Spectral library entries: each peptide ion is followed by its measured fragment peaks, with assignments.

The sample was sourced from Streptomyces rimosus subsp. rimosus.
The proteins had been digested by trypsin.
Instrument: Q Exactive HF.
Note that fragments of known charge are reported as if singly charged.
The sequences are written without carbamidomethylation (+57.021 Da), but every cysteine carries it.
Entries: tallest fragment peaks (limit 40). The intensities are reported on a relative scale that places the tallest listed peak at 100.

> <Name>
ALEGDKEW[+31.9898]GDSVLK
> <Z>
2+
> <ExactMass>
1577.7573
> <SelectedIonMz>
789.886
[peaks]
#1 110.072 | 18
#2 129.103 | 99 [y1-H2O]
#3 130.087 | 44 [y1-NH3]
#4 143.118 | 15
#5 147.113 | 70 [y1]
#6 157.134 | 100 [a2]
#7 171.113 | 14
#8 175.120 | 15
#9 185.129 | 83 [b2]
#10 226.120 | 13
#11 242.187 | 9 [y2-H2O]
#12 244.129 | 11 [internal-DK]
#13 260.198 | 73 [y2]
#14 283.142 | 9
#15 284.088 | 13 [internal-EGD-H2O]
#16 302.099 | 17 [internal-EGD]
#17 312.179 | 22
#18 314.172 | 12 [b3]
#19 412.183 | 13
#20 430.194 | 13 [internal-EGDK]
#21 446.300 | 31 [y4]
#22 486.221 | 15 [b5]
#23 541.213 | 21
#24 559.229 | 9
#25 614.318 | 9 [b6]
#26 618.348 | 46 [y6]
#27 715.365 | 10 [a7]
#28 725.348 | 19 [b7-H2O]
#29 726.410 | 10
#30 743.360 | 50 [b7]
#31 780.886 | 15 [parent-H2O^2]
#32 818.407 | 27 [y7-H2O]
#33 836.413 | 12 [y7]
#34 947.458 | 14 [y8-H2O]
#35 965.464 | 11 [y8]
#36 966.482 | 9
#37 1011.490 | 10
#38 1202.502 | 9 [b11-H2O]
#39 1394.659 | 10 [y12]
#40 1579.786 | 87
END
Confidence: very likely, 90%